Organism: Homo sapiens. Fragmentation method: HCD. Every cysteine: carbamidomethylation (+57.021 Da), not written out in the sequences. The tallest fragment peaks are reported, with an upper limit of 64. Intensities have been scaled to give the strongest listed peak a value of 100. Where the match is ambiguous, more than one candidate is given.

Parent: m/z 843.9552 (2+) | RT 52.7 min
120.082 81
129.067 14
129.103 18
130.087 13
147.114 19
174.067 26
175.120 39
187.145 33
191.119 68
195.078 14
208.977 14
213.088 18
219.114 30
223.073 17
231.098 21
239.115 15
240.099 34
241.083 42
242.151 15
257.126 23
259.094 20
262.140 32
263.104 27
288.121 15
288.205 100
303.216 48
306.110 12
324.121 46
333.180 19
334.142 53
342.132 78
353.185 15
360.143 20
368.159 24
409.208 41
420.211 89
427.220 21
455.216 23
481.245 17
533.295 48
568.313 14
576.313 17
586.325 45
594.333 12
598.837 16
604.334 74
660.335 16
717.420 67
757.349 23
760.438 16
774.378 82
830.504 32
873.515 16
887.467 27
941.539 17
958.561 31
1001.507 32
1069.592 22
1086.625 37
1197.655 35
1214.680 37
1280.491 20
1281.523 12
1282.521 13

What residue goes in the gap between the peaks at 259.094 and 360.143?
The residue matching the gap of 101.049 is threonine (T), residue mass 101.048.

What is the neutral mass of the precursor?
Applying (m/z − 1.00728) × 2 yields 1685.896 Da.

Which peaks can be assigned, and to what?
y1 +K at 147.114, y2 +D at 262.140, y3 +A at 333.180, y4 +S at 420.211, y5 +L at 533.295, y6 +A at 604.334, y7 +L at 717.420, y8 +I at 830.504, y9 +Q at 958.561, y10 +Q at 1086.625, y11 +Q at 1214.680, b2 +EE at 259.094, b3 +T at 360.143, y1-H2O at 129.103, y1-NH3 at 130.087, y6-H2O at 586.325, y9-NH3 at 941.539, y10-NH3 at 1069.592, y11-NH3 at 1197.655, y11-H2O++ at 598.837, b2-H2O at 241.083, b3-H2O at 342.132, b4-H2O at 455.216, a2 at 231.098, int(IQ) at 242.151, int(QQ) at 257.126

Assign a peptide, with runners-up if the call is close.
EETIQQQILALSADK (confidence 99%)

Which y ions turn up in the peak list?
y1, y2, y3, y4, y5, y6, y7, y8, y9, y10 and y11.